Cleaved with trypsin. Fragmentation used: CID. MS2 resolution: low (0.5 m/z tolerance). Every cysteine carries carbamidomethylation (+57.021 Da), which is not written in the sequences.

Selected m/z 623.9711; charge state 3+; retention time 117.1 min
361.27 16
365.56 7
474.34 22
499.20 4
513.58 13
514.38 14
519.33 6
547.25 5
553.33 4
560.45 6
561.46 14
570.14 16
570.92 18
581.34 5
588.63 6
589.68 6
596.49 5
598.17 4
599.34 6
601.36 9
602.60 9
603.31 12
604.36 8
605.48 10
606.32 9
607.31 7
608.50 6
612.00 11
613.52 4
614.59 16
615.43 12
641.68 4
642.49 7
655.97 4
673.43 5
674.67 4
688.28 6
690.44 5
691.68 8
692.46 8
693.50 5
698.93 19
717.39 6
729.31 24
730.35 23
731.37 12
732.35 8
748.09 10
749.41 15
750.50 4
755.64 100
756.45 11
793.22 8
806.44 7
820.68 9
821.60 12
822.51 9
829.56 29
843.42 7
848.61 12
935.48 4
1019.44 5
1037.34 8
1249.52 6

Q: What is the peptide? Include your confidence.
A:
1) IVYGNAMGEENAFLWR (prob. 0.99)

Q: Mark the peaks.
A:
| m/z | ion |
|---|---|
| 361.27 | y2 |
| 474.34 | y3 |
| 692.46 | y5 |
| 561.46 | y9²⁺ |
| 748.09 | y13²⁺ |
| 829.56 | y14²⁺ |
| 547.25 | b5 |
| 749.41 | b7 |
| 1249.52 | b12 |
| 698.93 | b13²⁺ |
| 755.64 | b14²⁺ |
| 848.61 | b15²⁺ |
| 603.31 | y4-H2O |
| 601.36 | b6-NH3 |
| 750.50 | b7 M+1 |

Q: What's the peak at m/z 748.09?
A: m/z 748.09 is labelled y13²⁺, which refers to the last 13 residues (GNAMGEENAFLWR), charge 2+.